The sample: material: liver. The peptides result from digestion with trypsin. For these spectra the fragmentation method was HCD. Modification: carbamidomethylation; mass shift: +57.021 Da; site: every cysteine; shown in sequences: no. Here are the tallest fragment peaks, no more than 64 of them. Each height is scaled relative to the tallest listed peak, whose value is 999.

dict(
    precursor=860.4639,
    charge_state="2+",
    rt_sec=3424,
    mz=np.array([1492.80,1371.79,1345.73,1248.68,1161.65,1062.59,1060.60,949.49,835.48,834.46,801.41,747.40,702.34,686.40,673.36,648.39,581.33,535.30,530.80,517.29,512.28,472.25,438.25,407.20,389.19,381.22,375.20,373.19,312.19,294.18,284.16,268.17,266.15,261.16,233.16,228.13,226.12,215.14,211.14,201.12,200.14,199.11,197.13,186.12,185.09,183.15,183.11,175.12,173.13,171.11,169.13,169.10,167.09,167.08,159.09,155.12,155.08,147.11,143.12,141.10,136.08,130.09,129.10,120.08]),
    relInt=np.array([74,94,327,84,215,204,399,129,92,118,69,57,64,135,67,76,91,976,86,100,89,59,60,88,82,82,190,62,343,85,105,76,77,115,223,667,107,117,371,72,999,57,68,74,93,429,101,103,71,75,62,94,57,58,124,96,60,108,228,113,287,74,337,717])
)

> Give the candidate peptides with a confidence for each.
NIFPSVLDWIPGPHK (0.99)

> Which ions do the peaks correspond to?
120.08 [F immonium], 129.10 [y1-H2O], 130.09 [y1-NH3], 147.11 [y1], 155.08 [int PG], 159.09 [W immonium], 167.08 [int PS-H2O], 183.15 [int IP-CO], 185.09 [int PS], 200.14 [a2], 211.14 [int IP], 228.13 [b2], 233.16 [int IF-CO], 261.16 [int IF], 266.15 [int PSV-H2O], 268.17 [int IPG], 284.16 [int PSV], 375.20 [b3], 381.22 [y3], 389.19 [int PGPH], 438.25 [y4], 472.25 [b4], 512.28 [int PSVLD], 535.30 [y5], 648.39 [y6], 673.36 [y12(2+)], 834.46 [y7], 949.49 [y8], 1161.65 [y10], 1248.68 [y11], 1345.73 [y12], 1492.80 [y13]

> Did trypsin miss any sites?
No.